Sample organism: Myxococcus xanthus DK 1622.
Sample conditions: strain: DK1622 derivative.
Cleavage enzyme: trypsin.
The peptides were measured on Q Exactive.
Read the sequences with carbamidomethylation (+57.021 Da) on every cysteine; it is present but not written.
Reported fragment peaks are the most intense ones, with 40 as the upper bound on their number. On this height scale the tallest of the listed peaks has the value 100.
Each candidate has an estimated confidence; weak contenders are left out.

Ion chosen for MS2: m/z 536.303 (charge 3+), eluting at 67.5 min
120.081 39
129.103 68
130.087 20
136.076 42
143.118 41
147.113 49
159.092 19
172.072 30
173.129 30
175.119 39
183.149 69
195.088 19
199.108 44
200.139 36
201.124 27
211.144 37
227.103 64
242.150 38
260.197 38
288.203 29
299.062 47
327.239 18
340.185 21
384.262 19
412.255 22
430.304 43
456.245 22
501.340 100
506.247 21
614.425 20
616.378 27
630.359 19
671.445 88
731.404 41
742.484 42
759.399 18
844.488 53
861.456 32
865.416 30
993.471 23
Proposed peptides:
* GNIGHLDSAAGIAGLIK - 99%
Mods: none
Formula: C70H119N21O22
Calculated mass: 1605.8839 Da
Bond coverage: 8 of 16
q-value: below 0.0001
From protein: Non-ribosomal peptide synthase/polyketide synthase (MXAN_4299, Q1D4E9)
Protein's organism: Myxococcus xanthus
Peak labels:
- y5, 501.34
- y7, 671.45
- y1-H2O, 129.10
- y1, 147.11
- y4, 430.30
- y8, 742.48
- y2, 260.20
- int. AGI, 242.15
- b2, 172.07
- b9, 865.42
- b11, 993.47
- y1-NH3, 130.09
- y6, 614.43